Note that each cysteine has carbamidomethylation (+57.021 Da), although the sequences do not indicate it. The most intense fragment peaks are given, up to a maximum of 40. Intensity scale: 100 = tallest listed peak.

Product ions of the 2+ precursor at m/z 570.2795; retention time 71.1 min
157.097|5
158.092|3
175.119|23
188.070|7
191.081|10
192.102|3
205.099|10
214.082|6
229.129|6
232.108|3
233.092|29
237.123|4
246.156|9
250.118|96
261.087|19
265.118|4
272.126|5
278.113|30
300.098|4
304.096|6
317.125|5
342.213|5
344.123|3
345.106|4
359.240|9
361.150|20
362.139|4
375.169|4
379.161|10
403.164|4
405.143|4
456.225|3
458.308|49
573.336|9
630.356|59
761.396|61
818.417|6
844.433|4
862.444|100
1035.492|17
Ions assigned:
158.092 y1-17
175.119 y1
229.129 y2-17
237.123 int. YT-28
246.156 y2
250.118 a2
261.087 b2-17
265.118 int. YT
272.126 int. GDV
278.113 b2
304.096 int. MGD
342.213 y3-17
359.240 y3
361.150 b3-18
379.161 b3
403.164 int. MGDV
405.143 int. TMGD
458.308 y4
573.336 y5
630.356 y6
761.396 y7
844.433 y8-18
862.444 y8
Hits: {"NYTMGDVIAR": 0.99}
Modified residues: none
Molecular formula: C48H78N14O16S
Error: +0.3 ppm
Backbone bonds with an ion: 8 of 9
From protein: Leucine--tRNA ligase (leuS, Q5LMY0)
Protein positions: 54-63
Measured neutral mass: 1138.544 Da
Order taken from the database: N1-Y2

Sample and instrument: The study covers Alteromonas macleodii and Ruegeria pomeroyi DSS-3. Experimental condition: strain: DSS-3; material: cells; medium: glucose + acetate. The digestion used trypsin. The data come from Orbitrap Fusion.